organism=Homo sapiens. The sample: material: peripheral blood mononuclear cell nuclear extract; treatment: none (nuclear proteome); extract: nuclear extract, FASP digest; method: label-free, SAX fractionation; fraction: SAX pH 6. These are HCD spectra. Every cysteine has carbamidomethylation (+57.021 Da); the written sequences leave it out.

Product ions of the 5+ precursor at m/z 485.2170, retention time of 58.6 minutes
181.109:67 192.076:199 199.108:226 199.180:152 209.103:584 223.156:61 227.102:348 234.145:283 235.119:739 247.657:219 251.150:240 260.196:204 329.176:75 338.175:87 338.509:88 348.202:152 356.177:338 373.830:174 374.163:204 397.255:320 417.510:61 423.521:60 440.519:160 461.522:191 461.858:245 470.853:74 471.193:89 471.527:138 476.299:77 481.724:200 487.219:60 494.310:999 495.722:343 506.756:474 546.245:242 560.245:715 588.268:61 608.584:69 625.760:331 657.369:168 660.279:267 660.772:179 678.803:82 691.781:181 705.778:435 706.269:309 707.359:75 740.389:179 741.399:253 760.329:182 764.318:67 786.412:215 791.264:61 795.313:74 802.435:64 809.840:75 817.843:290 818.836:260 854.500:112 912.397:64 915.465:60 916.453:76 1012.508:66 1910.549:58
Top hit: AHFVHCTHEMCPEEYPHLK [99%]
Theoretical neutral mass: 2421.0453 Da
Matched intensity: 63%
Source protein: Nck-associated protein 1-like (NCKAP1L, P55160)
Neutral mass: 2421.049 Da
Peak assignments: a2 181.109, internal PE-CO 199.108, b2 209.103, internal HL-CO 223.156, internal PE 227.102, internal PH 235.119, y4²⁺ 247.657, internal HL 251.150, y2 260.196, y8³⁺ 338.175, y8³⁺ isotope 338.509, internal PHL 348.202, b3 356.177, b9³⁺ 373.830, b9³⁺ isotope 374.163, y3 397.255, b10³⁺ 417.510, b11³⁺ 470.853, y4-H2O 476.299, y4 494.310, b8²⁺ 495.722, y8²⁺ 506.756, b9²⁺ 560.245, b10²⁺ 625.760, y5 657.369, b11²⁺ 705.778, y6 786.412, b13²⁺ 818.836, y7 915.465, y8 1012.508